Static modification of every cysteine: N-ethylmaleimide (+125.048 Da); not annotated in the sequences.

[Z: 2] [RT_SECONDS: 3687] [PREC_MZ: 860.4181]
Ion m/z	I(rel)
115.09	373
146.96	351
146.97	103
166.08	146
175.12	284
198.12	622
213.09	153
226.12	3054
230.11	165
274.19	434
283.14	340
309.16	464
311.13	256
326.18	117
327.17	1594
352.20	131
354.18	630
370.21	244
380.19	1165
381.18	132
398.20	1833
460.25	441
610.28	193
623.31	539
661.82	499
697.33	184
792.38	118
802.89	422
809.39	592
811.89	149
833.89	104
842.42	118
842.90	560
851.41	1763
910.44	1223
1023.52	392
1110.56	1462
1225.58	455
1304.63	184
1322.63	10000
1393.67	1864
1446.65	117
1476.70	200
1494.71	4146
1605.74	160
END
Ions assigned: 175.12 (y1 +R) | 274.19 (y2 +V) | 460.25 (y4 +GE) | 623.31 (y5 +Y) | 809.39 (y6 +W) | 910.44 (y7 +T) | 1023.52 (y8 +L) | 1110.56 (y9 +S) | 1225.58 (y10 +D) | 1322.63 (y11 +P) | 661.82 (y11^2) | 1393.67 (y12 +A) | 697.33 (y12^2) | 1494.71 (y13 +T) | 811.89 (y14^2 +Q) | 226.12 (b2 +PQ) | 327.17 (b3 +T) | 398.20 (b4 +A) | 610.28 (b6 +PD) | 1446.65 (b13) | 1304.63 (y11-H2O) | 1476.70 (y13-H2O) | 1605.74 (y14-NH3) | 802.89 (y14-H2O^2) | 309.16 (b3-H2O) | 380.19 (b4-H2O) | 381.18 (b4-NH3) | 792.38 (b8-H2O) | 198.12 (a2) | 370.21 (a4) | 851.41 (parent-H2O^2) | 213.09 (internal-PD) | 230.11 (internal-QT)
Candidate: PQTAPDSLTWYGEVR
Match probability: 99%
Share of listed intensity explained: 92%
Backbone bonds with an ion: 13 of 14
Observed mass: 1718.822 Da
Order not fixed by the main ion series: G12-E13

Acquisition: The study covers Yarrowia lipolytica and Rhodotorula toruloides. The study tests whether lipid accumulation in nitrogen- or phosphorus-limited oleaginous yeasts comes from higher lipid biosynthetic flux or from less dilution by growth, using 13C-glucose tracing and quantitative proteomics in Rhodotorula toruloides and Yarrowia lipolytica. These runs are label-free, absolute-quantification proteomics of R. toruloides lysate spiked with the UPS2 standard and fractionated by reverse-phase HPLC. Digestion enzyme: trypsin. Fragmented by HCD.